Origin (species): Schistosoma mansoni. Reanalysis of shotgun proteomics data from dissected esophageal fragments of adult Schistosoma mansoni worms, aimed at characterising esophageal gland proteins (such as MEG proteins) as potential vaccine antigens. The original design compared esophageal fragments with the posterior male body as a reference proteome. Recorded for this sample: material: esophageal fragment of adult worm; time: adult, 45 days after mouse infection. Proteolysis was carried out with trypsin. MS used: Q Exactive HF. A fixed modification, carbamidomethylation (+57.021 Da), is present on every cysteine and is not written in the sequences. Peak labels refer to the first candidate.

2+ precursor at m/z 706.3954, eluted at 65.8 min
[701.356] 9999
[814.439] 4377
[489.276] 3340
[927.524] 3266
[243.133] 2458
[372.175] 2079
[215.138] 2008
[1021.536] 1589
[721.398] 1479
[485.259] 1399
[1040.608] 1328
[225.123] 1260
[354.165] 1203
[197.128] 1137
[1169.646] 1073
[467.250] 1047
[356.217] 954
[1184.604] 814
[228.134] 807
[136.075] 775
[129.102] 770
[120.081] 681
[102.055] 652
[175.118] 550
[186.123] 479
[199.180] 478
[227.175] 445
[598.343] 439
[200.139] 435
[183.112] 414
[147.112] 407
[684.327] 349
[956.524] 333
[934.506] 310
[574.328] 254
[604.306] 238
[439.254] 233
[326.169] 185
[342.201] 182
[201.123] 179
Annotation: a1 102.055 | y1 175.118 | int LL-28 199.180 | int VQ-28 200.139 | a2 215.138 | b2-18 225.123 | int LL 227.175 | int VQ 228.134 | b2 243.133 | int IPD 326.169 | b3-18 354.165 | int IEL 356.217 | b3 372.175 | int LIPD 439.254 | b4-18 467.250 | b4 485.259 | y4 489.276 | b5 598.343 | y5 604.306 | y6-17 684.327 | y6 701.356 | y7 814.439 | y8 927.524 | y9 1040.608 | y10 1169.646
Peptide matches: {"EIELLIPDVQSR": "99%"}
Modifications: none; From protein: Putative nuclear autoantigenic sperm protein (Nasp) (G4VNL6); Location: 337-348; Taxon: Schistosoma mansoni; Neutral mass: 1410.776 Da; Stretches of unproven order: E1-I2, V9-S11